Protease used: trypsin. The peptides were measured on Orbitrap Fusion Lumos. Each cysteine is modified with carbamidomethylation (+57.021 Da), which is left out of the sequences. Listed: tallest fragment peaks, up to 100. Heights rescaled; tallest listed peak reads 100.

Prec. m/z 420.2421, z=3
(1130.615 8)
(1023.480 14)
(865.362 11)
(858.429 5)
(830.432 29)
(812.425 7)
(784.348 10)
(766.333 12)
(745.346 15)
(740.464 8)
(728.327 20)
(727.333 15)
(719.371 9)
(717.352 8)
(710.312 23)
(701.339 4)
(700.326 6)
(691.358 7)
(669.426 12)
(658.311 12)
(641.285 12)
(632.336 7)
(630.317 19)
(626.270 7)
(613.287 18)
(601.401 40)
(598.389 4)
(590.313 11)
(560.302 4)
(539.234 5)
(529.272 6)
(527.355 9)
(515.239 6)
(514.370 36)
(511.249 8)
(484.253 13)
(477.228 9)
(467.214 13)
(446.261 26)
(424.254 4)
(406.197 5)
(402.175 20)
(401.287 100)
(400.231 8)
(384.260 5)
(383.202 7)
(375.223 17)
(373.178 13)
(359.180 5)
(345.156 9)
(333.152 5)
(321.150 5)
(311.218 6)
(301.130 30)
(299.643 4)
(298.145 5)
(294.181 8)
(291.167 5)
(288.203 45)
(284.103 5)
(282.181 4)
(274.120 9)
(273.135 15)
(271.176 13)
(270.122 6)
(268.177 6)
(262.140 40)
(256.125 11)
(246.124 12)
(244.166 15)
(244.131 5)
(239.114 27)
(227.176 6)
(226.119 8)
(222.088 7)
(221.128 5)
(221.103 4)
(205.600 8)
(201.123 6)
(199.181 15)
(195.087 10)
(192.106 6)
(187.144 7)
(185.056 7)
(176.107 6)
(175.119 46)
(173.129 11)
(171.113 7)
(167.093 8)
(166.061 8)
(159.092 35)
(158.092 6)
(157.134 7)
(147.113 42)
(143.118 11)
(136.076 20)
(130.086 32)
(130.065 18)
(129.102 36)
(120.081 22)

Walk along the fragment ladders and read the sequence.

Precursor m/z 420.2421 at 3+ works out to 1257.704 Da neutral mass.

y series, C-terminal residue first, counted from water plus a proton (19.018):
y1 175.119: +156.101 = R
y2 288.203: +113.084 = L/I
y3 401.287: +113.084 = L/I
y4 514.370: +113.083 = L/I
y5 601.401: +87.031 = S
y(n) 1130.615: +529.214 = a gap, left open
From the last y ion to the whole peptide (MH+): 128.10 = K

b series (read from the N-terminus; start 1.007, a proton):
b(n) 400.231: +399.224 = a gap, left open
b(n) 529.272: +129.041 = E
b(n) 658.311: +129.039 = E
b(n) 745.346: +87.035 = S
b(n) 858.429: +113.083 = L/I
Last b ion to whole peptide (MH+, less water): 382.27 = a gap, left open

b 400.231 plus y 1130.615 differs from the neutral mass plus two protons by 271.13 = tentatively D + R, order unknown

Putting the steps together: K<gap 271.13>EESLLLR. This is not a full sequence. L = Leu or Ile.

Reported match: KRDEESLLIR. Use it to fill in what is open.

The gap of 271.13 is RD, calculated 271.128.
The peptide's calculated mass is 1257.704 Da.

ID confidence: firm
Peak labels:
y1-NH3	158.092
y1	175.119
b3-NH3++	192.106
b2-NH3	268.177
y2-NH3	271.176
y2	288.203
b5-NH3++	321.150
b6++	373.178
b3-NH3	383.202
y3-NH3	384.260
b3	400.231
y3	401.287
y4	514.370
b4	529.272
y5	601.401
a5	630.317
b5-NH3	641.285
b5	658.311
a6	717.352
b6-H2O	727.333
b6-NH3	728.327
b6	745.346
a7	830.432
b7	858.429
y9	1130.615